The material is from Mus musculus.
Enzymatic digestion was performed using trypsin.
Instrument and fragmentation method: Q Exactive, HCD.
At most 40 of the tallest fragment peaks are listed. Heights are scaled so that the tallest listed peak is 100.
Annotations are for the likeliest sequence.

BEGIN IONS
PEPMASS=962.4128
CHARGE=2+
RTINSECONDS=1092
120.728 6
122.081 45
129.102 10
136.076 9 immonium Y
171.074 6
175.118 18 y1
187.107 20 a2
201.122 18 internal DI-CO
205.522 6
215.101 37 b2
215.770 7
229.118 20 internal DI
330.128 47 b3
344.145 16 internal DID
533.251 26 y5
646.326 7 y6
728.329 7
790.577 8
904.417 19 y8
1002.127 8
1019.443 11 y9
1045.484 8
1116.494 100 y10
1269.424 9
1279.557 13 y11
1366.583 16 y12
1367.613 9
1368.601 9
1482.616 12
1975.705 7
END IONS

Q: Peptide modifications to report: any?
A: No, there is none to report.

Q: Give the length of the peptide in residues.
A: It has 17 residues.

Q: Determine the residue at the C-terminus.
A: R, that is, arginine.

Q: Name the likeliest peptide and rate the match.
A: DVDIDSYPDEELPCSAR
Match confidence: probable